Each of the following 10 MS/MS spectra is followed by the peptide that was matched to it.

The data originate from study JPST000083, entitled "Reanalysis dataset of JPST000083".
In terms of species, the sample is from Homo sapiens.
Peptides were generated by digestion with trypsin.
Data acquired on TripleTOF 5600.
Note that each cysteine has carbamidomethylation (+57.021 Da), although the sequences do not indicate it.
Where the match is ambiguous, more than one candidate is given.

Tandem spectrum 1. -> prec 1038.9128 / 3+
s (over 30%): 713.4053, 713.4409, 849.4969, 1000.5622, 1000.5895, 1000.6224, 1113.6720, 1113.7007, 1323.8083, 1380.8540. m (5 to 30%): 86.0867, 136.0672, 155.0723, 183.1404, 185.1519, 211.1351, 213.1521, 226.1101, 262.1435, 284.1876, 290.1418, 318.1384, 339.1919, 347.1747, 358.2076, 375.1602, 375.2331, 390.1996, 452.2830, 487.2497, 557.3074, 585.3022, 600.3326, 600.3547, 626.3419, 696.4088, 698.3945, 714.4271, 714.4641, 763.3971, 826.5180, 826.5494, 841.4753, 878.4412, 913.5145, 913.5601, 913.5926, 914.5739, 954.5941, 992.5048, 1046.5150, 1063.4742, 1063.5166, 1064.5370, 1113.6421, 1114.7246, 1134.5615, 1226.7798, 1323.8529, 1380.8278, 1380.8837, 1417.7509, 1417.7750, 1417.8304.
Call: LVAAPLFELYDNAPGYGPIISSLPQLLSR [good, 90%]
Elemental formula: C146H228N34O41 | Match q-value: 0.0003 | Species: Homo sapiens | Stretches of unproven order: L1-P5, L6-E8, L9-A13, P14-Y16, P24-L26, L27-R29
Interpreted peaks: {"358.2076": "y3-NH3", "375.2331": "y3", "452.2830": "b5", "696.4088": "y6-NH3", "713.4409": "y6", "826.5180": "y7", "841.4753": "b8", "849.4969": "y16²⁺", "913.5601": "y8", "1000.5895": "y9", "1113.6720": "y10", "1226.7798": "y11", "1323.8083": "y12", "1380.8278": "y13", "1417.7509": "b13"}

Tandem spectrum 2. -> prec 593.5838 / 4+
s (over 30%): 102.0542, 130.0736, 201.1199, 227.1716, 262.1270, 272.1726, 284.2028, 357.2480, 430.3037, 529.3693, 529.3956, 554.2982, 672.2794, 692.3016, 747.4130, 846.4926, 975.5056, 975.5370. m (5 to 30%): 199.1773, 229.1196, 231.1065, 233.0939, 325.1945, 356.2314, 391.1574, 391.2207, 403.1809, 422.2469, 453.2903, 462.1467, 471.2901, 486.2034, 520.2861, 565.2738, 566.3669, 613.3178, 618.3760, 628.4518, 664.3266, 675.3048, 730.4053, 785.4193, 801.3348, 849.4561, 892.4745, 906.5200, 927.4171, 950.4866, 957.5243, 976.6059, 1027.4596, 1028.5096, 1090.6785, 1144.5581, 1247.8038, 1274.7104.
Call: LLEPICDADPSALANYVVALVK [good, 90%]
Elemental formula: C107H175N25O33S | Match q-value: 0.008 | Species: Homo sapiens | Stretches of unproven order: E3-A8, P10-Y16, A19-K22
Interpreted peaks: {"102.0542": "imm E", "199.1773": "a2", "227.1716": "b2", "430.3037": "y4", "529.3693": "y5", "628.4518": "y6", "730.4053": "y14²⁺", "1027.4596": "b9"}

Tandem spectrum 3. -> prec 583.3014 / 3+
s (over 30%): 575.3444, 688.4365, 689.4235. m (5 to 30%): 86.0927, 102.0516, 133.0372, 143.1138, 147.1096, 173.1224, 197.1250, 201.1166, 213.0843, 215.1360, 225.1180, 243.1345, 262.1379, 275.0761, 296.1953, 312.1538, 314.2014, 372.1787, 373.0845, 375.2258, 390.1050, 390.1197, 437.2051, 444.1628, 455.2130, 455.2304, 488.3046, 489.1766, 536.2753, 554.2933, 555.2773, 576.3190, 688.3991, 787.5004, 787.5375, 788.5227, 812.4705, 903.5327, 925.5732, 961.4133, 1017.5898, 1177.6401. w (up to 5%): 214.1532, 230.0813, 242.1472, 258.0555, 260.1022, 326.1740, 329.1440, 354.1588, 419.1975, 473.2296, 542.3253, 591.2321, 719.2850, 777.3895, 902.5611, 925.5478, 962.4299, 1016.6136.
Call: ELETVCNDVLSLLDK [firm, 99%]
Elemental formula: C74H126N18O28S | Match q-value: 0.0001 | Species: Homo sapiens | Stretches of unproven order: E1-L2, V5-D8, D14-K15
Interpreted peaks: {"215.1360": "a2", "243.1345": "b2", "262.1379": "y2", "372.1787": "b3", "375.2258": "y3", "455.2130": "b4-H2O", "473.2296": "b4", "488.3046": "y4", "489.1766": "internal VCND", "554.2933": "b5-H2O", "575.3444": "y5", "688.4365": "y6", "787.5004": "y7", "961.4133": "b8"}

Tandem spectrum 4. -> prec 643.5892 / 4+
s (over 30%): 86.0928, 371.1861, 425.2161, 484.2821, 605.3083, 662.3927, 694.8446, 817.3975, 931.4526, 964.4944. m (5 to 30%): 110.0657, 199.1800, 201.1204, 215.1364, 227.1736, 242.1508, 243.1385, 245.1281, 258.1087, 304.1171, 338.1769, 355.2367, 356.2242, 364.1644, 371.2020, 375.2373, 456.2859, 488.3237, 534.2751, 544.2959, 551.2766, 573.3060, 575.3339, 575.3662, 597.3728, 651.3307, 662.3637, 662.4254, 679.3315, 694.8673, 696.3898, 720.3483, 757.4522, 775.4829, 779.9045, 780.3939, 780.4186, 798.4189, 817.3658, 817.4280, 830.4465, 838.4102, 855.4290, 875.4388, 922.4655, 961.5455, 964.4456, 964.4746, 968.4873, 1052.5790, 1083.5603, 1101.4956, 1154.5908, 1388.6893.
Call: LEQLILSDTGISSLHFPDAGIGCK [firm, 99%]
Elemental formula: C113H183N29O37S | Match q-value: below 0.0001 | Species: Homo sapiens | Stretches of unproven order: L1-E2, S7-T9, G10-I11, S13-L14, G20-I21, G22-K24
Interpreted peaks: {"215.1364": "a2", "242.1508": "internal AGI", "243.1385": "b2", "304.1171": "internal SDT", "355.2367": "internal QLI", "364.1644": "y3", "371.1861": "b3", "425.2161": "internal SSLH", "456.2859": "a4", "484.2821": "b4", "534.2751": "y5", "551.2766": "y10²⁺", "597.3728": "b5", "605.3083": "y6", "651.3307": "y12²⁺", "694.8446": "y13²⁺", "720.3483": "y7", "779.9045": "y15²⁺", "817.3975": "y8", "931.4526": "y18²⁺", "964.4456": "y9", "1052.5790": "b10-H2O", "1101.4956": "y10", "1388.6893": "y13"}

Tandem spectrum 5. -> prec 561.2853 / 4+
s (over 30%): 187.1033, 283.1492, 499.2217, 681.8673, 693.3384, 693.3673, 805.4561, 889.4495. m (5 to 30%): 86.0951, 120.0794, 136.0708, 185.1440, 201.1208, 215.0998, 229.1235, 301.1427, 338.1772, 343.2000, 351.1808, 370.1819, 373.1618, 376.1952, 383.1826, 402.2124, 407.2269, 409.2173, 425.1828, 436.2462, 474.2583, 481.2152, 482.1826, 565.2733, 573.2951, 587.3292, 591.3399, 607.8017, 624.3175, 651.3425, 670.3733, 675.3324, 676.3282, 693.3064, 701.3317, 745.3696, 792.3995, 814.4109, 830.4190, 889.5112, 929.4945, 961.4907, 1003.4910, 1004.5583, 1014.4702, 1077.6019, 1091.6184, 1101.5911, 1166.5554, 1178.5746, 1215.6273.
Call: IAFPSANEVFYNPVQEFNR [good, 90%]
Elemental formula: C104H148N26O30 | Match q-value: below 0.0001 | Species: Homo sapiens | Stretches of unproven order: I1-A6, N7-E8, V9-F10, E16-R19
Interpreted peaks: {"86.0951": "imm L/I", "120.0794": "imm F", "425.1828": "internal FYN", "565.2733": "y4", "587.3292": "b6", "675.3324": "y5-H2O", "693.3384": "y5", "792.3995": "y6", "830.4190": "b8", "889.4495": "y7", "1003.4910": "y8", "1166.5554": "y9"}

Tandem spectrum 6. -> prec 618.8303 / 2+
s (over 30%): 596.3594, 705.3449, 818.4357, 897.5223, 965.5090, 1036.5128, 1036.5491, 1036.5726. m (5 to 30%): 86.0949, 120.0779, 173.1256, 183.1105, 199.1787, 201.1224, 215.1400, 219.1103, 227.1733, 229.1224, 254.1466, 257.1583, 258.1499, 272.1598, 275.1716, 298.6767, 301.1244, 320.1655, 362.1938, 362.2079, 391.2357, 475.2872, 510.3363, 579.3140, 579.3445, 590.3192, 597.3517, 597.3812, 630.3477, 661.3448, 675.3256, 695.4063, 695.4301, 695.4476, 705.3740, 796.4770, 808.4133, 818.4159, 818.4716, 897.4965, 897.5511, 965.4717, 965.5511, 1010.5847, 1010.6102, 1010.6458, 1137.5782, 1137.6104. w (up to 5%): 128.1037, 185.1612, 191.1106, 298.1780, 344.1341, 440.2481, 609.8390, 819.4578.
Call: VTAFLDDLSQK [firm, 99%]
Elemental formula: C55H89N13O19 | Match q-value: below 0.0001 | Species: Homo sapiens | Stretches of unproven order: Q10-K11
Interpreted peaks: {"86.0949": "imm L/I", "120.0779": "imm F", "173.1256": "a2", "183.1105": "b2-H2O", "201.1224": "b2", "254.1466": "b3-H2O", "258.1499": "y2-NH3", "272.1598": "b3", "275.1716": "y2", "362.2079": "y3", "475.2872": "y4", "590.3192": "y5", "705.3449": "y6", "818.4159": "y7", "965.5090": "y8", "1036.5491": "y9", "1137.5782": "y10"}

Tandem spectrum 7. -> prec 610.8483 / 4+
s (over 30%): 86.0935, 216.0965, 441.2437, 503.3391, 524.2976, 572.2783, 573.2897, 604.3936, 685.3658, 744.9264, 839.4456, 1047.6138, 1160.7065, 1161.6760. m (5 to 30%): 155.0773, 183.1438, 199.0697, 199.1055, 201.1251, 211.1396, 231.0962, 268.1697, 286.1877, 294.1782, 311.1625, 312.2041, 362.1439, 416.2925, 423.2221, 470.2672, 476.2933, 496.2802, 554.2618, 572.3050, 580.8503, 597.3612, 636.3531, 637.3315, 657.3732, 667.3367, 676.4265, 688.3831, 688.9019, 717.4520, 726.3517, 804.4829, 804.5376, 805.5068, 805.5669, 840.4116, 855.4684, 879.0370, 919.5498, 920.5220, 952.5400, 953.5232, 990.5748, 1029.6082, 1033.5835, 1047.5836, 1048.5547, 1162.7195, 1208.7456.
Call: PITEMLPGILSQLGADSLTSLRK [good, 90%]
Elemental formula: C107H186N28O34S | Stretches of unproven order: P1-E4, P7-G8, S11-L13, A15-D16, L18-T19, L21-K23
Interpreted peaks: {"86.0935": "imm L/I", "286.1877": "y2-NH3", "294.1782": "b3-H2O", "416.2925": "y3", "423.2221": "b4-H2O", "441.2437": "b4", "503.3391": "y4", "524.2976": "y10²⁺", "554.2618": "b5-H2O", "572.2783": "b5", "636.3531": "y12-NH3²⁺", "667.3367": "b6-H2O", "685.3658": "b6", "688.3831": "y13²⁺", "717.4520": "y6", "744.9264": "y14²⁺", "804.4829": "y7", "839.4456": "b8", "952.5400": "b9", "990.5748": "y9", "1047.5836": "y10"}

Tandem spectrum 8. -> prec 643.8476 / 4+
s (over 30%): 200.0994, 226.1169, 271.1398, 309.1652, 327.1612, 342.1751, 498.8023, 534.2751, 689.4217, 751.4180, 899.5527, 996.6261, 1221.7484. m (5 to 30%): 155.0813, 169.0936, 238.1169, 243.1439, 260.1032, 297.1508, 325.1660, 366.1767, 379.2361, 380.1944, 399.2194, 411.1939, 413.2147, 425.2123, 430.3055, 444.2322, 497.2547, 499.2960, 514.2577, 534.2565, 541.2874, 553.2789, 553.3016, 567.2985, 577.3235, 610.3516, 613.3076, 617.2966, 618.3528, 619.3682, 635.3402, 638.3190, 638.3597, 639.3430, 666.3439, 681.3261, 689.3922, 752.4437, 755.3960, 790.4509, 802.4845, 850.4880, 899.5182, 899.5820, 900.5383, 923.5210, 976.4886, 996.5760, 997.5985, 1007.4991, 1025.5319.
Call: GAAAAATGQPGTAPAGTPGAPPLAGMAIVK [good, 90%]
Elemental formula: C112H186N32O35S | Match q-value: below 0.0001 | Species: Homo sapiens | Stretches of unproven order: G1-A3, G8-A20, G25-M26, A27-K30
Interpreted peaks: {"200.0994": "b3", "226.1169": "internal PAG", "243.1439": "a4", "260.1032": "internal AGM", "271.1398": "b4", "342.1751": "b5", "413.2147": "b6", "430.3055": "y4", "498.8023": "y10²⁺", "514.2577": "b7", "553.2789": "b8-H2O", "618.3528": "y6", "639.3430": "p-H2O⁴⁺", "681.3261": "b9-H2O", "689.3922": "y7", "802.4845": "y8", "899.5527": "y9", "996.5760": "y10", "1007.4991": "b13-H2O"}

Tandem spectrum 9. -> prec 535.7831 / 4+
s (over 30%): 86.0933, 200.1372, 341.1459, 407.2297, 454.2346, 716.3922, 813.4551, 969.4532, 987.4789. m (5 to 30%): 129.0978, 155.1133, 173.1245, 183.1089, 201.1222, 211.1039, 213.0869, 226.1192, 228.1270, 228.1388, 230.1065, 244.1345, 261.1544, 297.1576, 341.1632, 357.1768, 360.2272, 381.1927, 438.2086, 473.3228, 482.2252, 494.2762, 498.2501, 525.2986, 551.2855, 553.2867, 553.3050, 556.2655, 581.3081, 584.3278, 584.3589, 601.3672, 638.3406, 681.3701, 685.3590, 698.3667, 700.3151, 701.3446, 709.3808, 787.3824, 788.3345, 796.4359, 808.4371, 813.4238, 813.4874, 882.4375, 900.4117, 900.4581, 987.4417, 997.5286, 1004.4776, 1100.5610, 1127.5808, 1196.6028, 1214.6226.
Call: NLSLSGHVGFDSLPDQLVNK [good, 90%]
Elemental formula: C94H150N26O31 | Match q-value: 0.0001 | Species: Homo sapiens | Stretches of unproven order: N1-L2, S3-S5, G6-H7, F10-L13, Q16-L17
Interpreted peaks: {"200.1372": "a2", "211.1039": "b2-NH3", "228.1388": "b2", "244.1345": "y2-NH3", "261.1544": "y2", "297.1576": "b3-H2O", "341.1459": "internal PDQ", "357.1768": "internal DQL", "360.2272": "y3", "381.1927": "internal SGHV", "407.2297": "y7²⁺", "454.2346": "internal LPDQ", "498.2501": "b5-NH3", "553.3050": "internal PDQLV", "601.3672": "y5", "638.3406": "y11²⁺", "681.3701": "a7", "709.3808": "b7", "716.3922": "y6", "796.4359": "y7-NH3", "808.4371": "b8", "813.4238": "y15²⁺", "813.4551": "y7", "882.4375": "b17-NH3²⁺", "997.5286": "b19²⁺"}

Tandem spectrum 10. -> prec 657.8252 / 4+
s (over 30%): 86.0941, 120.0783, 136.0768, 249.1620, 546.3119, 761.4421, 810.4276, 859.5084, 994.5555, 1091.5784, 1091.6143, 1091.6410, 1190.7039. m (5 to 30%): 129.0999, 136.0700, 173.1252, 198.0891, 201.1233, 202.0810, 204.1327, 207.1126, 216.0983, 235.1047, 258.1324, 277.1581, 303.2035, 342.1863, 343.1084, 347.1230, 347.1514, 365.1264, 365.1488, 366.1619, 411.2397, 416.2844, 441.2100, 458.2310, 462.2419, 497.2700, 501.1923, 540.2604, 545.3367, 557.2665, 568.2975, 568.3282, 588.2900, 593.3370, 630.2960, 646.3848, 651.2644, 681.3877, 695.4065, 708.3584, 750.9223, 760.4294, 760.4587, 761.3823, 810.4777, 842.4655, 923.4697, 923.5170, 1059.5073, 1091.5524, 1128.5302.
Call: NSYIAYIEDHSGNGTFVNTELVGK [good, 90%]
Elemental formula: C116H174N30O40 | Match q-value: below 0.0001 | Species: Homo sapiens | Stretches of unproven order: N1-S2, I4-F16, G23-K24
Interpreted peaks: {"86.0941": "imm L/I", "120.0783": "imm F", "136.0768": "imm Y", "202.0810": "b2", "204.1327": "y2", "303.2035": "y3", "365.1488": "b3", "416.2844": "y4", "545.3367": "y5", "646.3848": "y6", "760.4294": "y7", "842.4655": "y8-NH3", "859.5084": "y8"}